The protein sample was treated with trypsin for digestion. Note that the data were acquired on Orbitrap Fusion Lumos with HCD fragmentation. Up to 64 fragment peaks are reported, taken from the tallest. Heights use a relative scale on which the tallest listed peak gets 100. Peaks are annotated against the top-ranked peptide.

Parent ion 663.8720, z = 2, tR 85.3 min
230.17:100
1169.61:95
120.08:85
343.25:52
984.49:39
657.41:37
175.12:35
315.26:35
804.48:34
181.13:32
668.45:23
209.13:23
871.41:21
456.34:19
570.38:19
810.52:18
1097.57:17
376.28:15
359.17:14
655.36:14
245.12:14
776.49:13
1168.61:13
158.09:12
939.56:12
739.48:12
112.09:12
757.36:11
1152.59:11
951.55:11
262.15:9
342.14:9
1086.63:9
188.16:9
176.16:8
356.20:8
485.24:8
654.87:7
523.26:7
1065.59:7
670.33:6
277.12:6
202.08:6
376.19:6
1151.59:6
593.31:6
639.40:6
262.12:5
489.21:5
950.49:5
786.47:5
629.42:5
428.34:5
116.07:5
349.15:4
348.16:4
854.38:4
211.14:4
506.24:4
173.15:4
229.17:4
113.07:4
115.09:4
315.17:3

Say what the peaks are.
112.09 = imm R-17; 120.08 = imm F; 158.09 = y1-17; 175.12 = y1; 202.08 = int NS; 230.17 = whole tag; 245.12 = y2-17; 262.12 = int FN; 262.15 = y2; 315.17 = int LNS; 315.26 = a1; 343.25 = b1; 349.15 = int NSF; 359.17 = y3-17; 376.19 = y3; 428.34 = a2; 456.34 = b2; 506.24 = y4-17; 523.26 = y4; 570.38 = b3; 629.42 = a4; 639.40 = b4-18; 654.87 = prec-18^2; 655.36 = prec-17^2; 657.41 = b4; 670.33 = y5; 757.36 = y6; 776.49 = a5; 786.47 = b5-18; 804.48 = b5; 854.38 = y7-17; 871.41 = y7; 951.55 = b6; 984.49 = y8; 1065.59 = b7

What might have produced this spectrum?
{"[TMT6plex]-LLNSFFNSR": 0.99}

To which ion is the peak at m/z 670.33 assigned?
m/z 670.33 is y5: the last 5 residues (FFNSR), charge 1+.